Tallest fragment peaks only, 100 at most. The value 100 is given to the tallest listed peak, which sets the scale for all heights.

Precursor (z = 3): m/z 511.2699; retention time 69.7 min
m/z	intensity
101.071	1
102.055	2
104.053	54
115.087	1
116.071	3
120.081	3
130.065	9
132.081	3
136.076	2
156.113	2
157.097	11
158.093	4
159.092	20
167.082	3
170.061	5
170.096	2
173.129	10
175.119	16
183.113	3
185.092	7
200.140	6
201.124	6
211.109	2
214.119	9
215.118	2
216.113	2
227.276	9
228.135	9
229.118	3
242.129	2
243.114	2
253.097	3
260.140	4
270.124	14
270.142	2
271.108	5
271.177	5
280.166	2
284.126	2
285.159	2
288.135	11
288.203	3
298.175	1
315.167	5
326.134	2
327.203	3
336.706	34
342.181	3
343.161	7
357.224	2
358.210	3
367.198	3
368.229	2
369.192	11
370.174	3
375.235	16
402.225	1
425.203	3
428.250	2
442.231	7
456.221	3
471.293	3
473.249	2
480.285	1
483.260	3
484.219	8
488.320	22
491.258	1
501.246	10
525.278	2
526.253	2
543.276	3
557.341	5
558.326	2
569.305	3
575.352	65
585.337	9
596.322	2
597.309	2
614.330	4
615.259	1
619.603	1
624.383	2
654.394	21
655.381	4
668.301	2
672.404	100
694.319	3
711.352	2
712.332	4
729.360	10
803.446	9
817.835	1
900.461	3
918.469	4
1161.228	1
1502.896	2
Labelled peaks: 104.053 M immonium; 157.097 PS-CO internal; 158.093 y1-NH3; 159.092 W immonium; 167.082 PS-H2O internal; 173.129 TV-CO internal; 175.119 y1; 183.113 TV-H2O internal; 185.092 PS internal; 200.140 NL-CO internal; 201.124 TV internal; 214.119 VN internal; 228.135 NL internal; 229.118 LD internal; 260.140 a2; 270.124 b2-H2O; 271.177 y2-NH3; 280.166 PSL-H2O internal; 288.135 b2; 288.203 y2; 298.175 PSL internal; 315.167 TVN internal; 327.203 VNL internal; 336.706 y6++; 343.161 NLD internal; 357.224 y3-H2O; 358.210 y3-NH3; 369.192 b3-H2O; 375.235 y3; 402.225 y7++; 428.250 TVNL internal; 442.231 VNLD internal; 471.293 y4-NH3; 473.249 a4; 484.219 b4-NH3; 488.320 y4; 501.246 b4; 557.341 y5-H2O; 558.326 y5-NH3; 575.352 y5; 596.322 b5-H2O; 597.309 b5-NH3; 614.330 b5; 654.394 y6-H2O; 655.381 y6-NH3; 672.404 y6; 711.352 b6-H2O; 712.332 b6-NH3; 729.360 b6; 803.446 y7; 900.461 y8-H2O; 918.469 y8
First choice: WTVNLDMPSLSLR
Assignment confidence: 99%
Monoisotopic mass: 1530.7864 Da
Precursor error: +0.9 ppm
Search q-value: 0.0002
Precursor neutral mass: 1530.788 Da

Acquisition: The digestion used trypsin. Fragmentation was carried out by HCD.